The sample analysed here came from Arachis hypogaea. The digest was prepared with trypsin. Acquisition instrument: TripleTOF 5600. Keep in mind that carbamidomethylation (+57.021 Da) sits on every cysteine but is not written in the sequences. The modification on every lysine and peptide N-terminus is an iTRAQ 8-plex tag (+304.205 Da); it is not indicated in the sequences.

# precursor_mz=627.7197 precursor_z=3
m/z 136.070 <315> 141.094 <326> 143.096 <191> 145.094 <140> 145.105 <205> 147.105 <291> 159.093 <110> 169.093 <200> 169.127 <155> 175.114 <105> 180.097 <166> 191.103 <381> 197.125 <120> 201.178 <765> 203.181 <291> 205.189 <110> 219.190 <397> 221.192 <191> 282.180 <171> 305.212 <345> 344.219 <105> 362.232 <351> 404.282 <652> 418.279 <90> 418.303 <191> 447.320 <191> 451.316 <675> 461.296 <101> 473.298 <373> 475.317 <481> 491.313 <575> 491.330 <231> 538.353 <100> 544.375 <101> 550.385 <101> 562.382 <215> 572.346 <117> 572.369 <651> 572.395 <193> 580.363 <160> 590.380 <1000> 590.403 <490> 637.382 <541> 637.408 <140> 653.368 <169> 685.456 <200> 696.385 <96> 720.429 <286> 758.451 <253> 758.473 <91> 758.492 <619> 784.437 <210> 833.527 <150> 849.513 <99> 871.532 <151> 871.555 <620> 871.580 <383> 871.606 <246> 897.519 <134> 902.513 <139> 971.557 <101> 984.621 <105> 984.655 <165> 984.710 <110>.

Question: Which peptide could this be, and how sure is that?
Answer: VSVPALLIM(+15.99)GEK
Estimated confidence: 99%

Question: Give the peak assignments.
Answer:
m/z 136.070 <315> [?] 141.094 <326> [?] 143.096 <191> [?] 145.094 <140> [?] 145.105 <205> [?] 147.105 <291> [?] 159.093 <110> [?] 169.093 <200> [?] 169.127 <155> [?] 175.114 <105> [?] 180.097 <166> [?] 191.103 <381> [?] 197.125 <120> [?] 201.178 <765> [?] 203.181 <291> [?] 205.189 <110> [?] 219.190 <397> [?] 221.192 <191> [?] 282.180 <171> [internal PAL] 305.212 <345> [intact tag] 344.219 <105> [?] 362.232 <351> [?] 404.282 <652> [b1] 418.279 <90> [?] 418.303 <191> [?] 447.320 <191> [?] 451.316 <675> [y1] 461.296 <101> [?] 473.298 <373> [b2-H2O] 475.317 <481> [?] 491.313 <575> [b2] 491.330 <231> [?] 538.353 <100> [?] 544.375 <101> [?] 550.385 <101> [?] 562.382 <215> [a3] 572.346 <117> [?] 572.369 <651> [b3-H2O] 572.395 <193> [?] 580.363 <160> [y2] 590.380 <1000> [b3] 590.403 <490> [?] 637.382 <541> [y3] 637.408 <140> [?] 653.368 <169> [?] 685.456 <200> [?] 696.385 <96> [?] 720.429 <286> [?] 758.451 <253> [?] 758.473 <91> [b5] 758.492 <619> [?] 784.437 <210> [?] 833.527 <150> [?] 849.513 <99> [?] 871.532 <151> [?] 871.555 <620> [b6] 871.580 <383> [?] 871.606 <246> [?] 897.519 <134> [?] 902.513 <139> [?] 971.557 <101> [?] 984.621 <105> [?] 984.655 <165> [?] 984.710 <110> [?].

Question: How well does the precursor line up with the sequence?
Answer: The calculated m/z is 627.7162, so the error is +5.7 ppm.

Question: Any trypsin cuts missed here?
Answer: None.

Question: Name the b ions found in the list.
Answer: b1, b2, b3, b5 and b6.

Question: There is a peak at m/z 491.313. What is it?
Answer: m/z 491.313 is due to b2, that is, the first 2 residues (VS), charge 1+.